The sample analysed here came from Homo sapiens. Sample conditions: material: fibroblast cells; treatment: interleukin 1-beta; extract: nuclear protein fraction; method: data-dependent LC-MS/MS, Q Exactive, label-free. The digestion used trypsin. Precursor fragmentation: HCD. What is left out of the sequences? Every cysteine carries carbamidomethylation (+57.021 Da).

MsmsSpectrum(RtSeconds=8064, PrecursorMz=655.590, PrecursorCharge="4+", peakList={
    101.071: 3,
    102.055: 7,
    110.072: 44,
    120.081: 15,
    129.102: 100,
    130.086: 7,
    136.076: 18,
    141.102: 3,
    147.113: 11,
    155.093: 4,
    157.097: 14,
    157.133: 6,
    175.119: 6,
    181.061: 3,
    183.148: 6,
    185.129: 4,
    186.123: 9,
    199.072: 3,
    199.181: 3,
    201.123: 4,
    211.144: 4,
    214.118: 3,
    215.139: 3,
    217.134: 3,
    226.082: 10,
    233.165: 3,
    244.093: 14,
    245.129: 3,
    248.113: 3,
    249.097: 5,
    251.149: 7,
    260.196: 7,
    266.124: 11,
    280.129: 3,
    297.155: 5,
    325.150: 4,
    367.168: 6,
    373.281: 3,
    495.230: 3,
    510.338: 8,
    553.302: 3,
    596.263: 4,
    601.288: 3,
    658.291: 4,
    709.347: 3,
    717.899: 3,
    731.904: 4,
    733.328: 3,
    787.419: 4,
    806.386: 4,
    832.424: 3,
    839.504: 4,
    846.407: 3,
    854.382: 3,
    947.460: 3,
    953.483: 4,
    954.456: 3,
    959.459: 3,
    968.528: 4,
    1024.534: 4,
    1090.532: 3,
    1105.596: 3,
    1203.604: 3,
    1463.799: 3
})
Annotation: 147.11 y1+ +K, 260.20 y2+ +I, 373.28 y3+ +L, 510.34 y4+ +H, 839.50 y7+ +TLD, 1105.60 y9+ +HE, 553.30 y9++, 731.90 y12++ +PFL, 157.10 b2+ +GV, 130.09 y1-NH3+, 787.42 y13-NH3++, 129.10 a2+, 186.12 int. NV-CO, 214.12 int. NV, 215.14 int. TL, 217.13 int. PF-CO, 226.08 int. EN-H2O, 244.09 int. EN, 245.13 int. PF, 251.15 int. LH, 266.12 int. QH, 495.23 int. TQHQ, 101.07 immonium Q, 102.06 immonium E, 110.07 immonium H, 120.08 immonium F, 136.08 immonium Y
Call: GVENVYTQHQPFLHETLDHLIK via the M+1 peak, good, 85%; or other, speculative, 15%
Elemental formula: C119H180N32O35
Monoisotopic mass: 2617.3289 Da
Intensity explained: 70%
Backbone bonds with an ion: 8 of 21
Protein: Vacuolar protein sorting-associated protein 45 (VPS45, Q9NRW7)
Residues: 458-479
Species: Homo sapiens
Measured neutral mass: 2618.331 Da (M+1 peak)